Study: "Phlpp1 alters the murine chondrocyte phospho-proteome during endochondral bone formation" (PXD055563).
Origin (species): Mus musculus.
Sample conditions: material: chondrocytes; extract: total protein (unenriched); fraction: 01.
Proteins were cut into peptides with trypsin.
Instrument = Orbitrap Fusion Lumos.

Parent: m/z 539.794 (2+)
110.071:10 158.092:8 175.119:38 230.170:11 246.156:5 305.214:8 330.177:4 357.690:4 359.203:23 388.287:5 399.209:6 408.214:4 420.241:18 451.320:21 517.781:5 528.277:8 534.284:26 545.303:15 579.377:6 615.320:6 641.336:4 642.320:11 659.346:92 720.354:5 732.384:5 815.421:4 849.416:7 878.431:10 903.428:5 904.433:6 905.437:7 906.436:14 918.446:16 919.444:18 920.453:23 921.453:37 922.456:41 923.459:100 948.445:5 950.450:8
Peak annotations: 659.346 -> y6, 175.119 -> y1, 534.284 -> b2, 420.241 -> b1, 545.303 -> y5, 642.320 -> y6-NH3, 158.092 -> y1-NH3, 528.277 -> y5-NH3, 305.214 -> tag ion, 732.384 -> b4, 246.156 -> y2, 641.336 -> y6-H2O, 815.421 -> b5-H2O, 330.177 -> y6^2
Top candidate: [TMTpro]-DNPTTAR, probability 98%
Calculated mass: 1077.5739 Da; Share of listed intensity explained: 38%; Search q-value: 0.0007; Protein: UDP-N-acetylhexosamine pyrophosphorylase (Uap1, Q91YN5); Protein positions: 416-422; Species: Mus musculus; Residues whose order the peaks leave open: P3-T4